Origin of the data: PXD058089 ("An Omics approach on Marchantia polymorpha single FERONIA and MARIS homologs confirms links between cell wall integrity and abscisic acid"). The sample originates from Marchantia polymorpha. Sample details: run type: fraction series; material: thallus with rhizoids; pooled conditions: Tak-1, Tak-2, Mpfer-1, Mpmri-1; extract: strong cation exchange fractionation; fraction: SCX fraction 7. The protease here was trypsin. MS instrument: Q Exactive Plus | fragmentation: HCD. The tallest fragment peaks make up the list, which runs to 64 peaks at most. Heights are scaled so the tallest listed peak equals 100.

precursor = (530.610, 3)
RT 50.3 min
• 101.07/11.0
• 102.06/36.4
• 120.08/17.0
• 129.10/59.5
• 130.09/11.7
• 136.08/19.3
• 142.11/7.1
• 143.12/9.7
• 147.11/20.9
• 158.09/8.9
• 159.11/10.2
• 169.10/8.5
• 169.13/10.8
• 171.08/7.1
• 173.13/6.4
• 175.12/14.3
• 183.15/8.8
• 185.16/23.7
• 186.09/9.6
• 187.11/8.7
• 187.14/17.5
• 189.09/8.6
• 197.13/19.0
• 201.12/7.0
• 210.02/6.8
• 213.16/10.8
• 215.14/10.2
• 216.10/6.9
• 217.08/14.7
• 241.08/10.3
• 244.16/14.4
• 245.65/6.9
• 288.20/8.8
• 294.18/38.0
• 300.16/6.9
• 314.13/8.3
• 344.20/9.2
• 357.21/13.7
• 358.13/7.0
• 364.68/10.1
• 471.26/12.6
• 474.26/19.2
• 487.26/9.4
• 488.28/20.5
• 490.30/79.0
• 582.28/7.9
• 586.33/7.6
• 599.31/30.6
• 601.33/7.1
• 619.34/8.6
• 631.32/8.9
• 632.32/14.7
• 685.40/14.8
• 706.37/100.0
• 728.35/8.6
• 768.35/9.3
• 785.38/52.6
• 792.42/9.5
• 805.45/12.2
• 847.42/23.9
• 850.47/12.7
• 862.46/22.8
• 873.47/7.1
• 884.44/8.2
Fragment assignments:
  147.11 y1 +K
  294.18 y2 +F
  197.13 y3^2+ +V
  490.30 y4 +P
  245.65 y4^2+
  619.34 y5 +E
  706.37 y6 +S
  805.45 y7 +V
  862.46 y8 +G
  357.21 b3 +KLD
  471.26 b5 +GG
  599.31 b6 +Q
  300.16 b6^2+
  728.35 b7 +E
  364.68 b7^2+
  785.38 b8 +G
  884.44 b9 +V
  129.10 y1-H2O
  130.09 y1-NH3
  601.33 y5-H2O
  582.28 b6-NH3
  768.35 b8-NH3
  158.09 internal GQ-CO
  159.11 internal VS-CO
  169.10 internal VS-H2O
  186.09 internal GQ
  187.11 internal VS
  189.09 internal SE-CO
  217.08 internal SE
  314.13 internal SEP
  344.20 internal PVF
  358.13 internal DGGQ
  101.07 imm. Q
  102.06 imm. E
  120.08 imm. F
Peptide: KLDGGQEGVSEPVFK (high, 99%)
Molecular formula: C70H112N18O24 | Calculated mass: 1588.8097 Da | Measured neutral mass: 1588.808 Da | Order taken from the database: K1-D3